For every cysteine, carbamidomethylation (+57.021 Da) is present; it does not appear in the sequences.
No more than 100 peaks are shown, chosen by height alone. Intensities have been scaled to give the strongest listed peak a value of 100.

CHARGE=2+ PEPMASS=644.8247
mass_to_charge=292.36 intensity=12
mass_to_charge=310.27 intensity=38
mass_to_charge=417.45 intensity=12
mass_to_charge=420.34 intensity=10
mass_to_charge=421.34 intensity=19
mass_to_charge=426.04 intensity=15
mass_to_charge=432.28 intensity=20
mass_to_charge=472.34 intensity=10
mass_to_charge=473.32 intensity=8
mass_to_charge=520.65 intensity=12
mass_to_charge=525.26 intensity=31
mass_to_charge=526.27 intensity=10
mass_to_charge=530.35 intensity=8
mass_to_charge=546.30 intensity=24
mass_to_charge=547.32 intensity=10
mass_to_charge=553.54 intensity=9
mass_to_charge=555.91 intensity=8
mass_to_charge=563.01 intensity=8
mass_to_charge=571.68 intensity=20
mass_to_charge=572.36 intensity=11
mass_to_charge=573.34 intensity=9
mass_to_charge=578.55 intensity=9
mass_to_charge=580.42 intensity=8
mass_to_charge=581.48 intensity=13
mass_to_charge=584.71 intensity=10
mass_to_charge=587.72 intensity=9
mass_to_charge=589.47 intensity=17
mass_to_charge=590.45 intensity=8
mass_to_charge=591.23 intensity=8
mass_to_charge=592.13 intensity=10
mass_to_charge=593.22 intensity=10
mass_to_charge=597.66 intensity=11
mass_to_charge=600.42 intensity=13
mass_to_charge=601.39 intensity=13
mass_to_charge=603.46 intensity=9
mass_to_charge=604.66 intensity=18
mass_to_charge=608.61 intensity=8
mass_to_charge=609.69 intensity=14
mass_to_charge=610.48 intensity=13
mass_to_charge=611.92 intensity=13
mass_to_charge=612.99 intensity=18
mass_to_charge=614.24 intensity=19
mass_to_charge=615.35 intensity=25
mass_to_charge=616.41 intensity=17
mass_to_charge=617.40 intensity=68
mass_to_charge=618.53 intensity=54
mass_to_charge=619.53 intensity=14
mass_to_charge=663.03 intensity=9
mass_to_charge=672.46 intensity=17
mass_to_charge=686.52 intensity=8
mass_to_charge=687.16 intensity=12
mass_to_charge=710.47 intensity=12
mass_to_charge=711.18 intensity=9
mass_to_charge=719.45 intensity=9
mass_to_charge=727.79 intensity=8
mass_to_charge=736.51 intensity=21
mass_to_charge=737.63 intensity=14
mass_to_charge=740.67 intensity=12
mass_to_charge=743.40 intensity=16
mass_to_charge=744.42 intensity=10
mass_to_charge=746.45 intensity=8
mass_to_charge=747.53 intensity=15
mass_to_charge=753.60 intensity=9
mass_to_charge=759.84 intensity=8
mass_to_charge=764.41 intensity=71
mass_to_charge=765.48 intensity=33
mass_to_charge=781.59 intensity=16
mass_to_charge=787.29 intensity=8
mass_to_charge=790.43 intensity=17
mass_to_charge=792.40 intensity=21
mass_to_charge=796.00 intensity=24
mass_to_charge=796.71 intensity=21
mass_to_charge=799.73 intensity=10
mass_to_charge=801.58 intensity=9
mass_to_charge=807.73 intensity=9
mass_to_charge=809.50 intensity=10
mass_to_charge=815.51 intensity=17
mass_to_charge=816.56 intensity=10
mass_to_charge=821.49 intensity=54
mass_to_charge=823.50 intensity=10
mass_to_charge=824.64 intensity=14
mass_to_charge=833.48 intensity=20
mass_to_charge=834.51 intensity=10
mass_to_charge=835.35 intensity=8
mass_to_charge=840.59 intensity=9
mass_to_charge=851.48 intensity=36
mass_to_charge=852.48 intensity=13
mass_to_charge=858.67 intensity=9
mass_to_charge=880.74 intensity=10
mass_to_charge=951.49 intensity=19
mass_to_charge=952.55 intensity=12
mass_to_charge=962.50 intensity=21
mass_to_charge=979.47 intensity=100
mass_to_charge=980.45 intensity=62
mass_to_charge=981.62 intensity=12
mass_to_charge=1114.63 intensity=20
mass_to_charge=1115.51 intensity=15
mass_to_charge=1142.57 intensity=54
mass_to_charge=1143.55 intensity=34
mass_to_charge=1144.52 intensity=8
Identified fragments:
310.27: y2+
432.28: b3+
525.26: y4+
526.27: y4+ 13C
546.30: b4+
547.32: b4+ 13C
617.40: b5+
672.46: y5+
743.40: y6+
744.42: y6+ 13C
746.45: b6-H2O+
764.41: b6+
765.48: b6+ 13C
833.48: b7-H2O+
834.51: b7-H2O+ 13C
851.48: b7+
852.48: b7+ 13C
962.50: b8-NH3+
979.47: b8+
980.45: b8+ 13C
1142.57: b9+
1143.55: b9+ 13C
Peptide: RFQNAFSQYK, confident, 99%
Calculated monoisotopic mass: 1287.6360 Da
Error: -0.9 ppm
Cleavages seen: 7 of 9
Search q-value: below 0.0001
Precursor neutral mass: 1287.635 Da

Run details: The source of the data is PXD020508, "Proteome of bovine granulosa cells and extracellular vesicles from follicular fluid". Taxon: Bos taurus. Recorded for this sample: material: follicular fluid extracellular vesicles; setting: small antral follicles 3-6 mm; extract: SDS-PAGE 10 bands, in-gel trypsin digest. Enzyme: trypsin. Instrument = LTQ Orbitrap Velos. Fragments were measured at unit resolution, so match them within 0.5 m/z.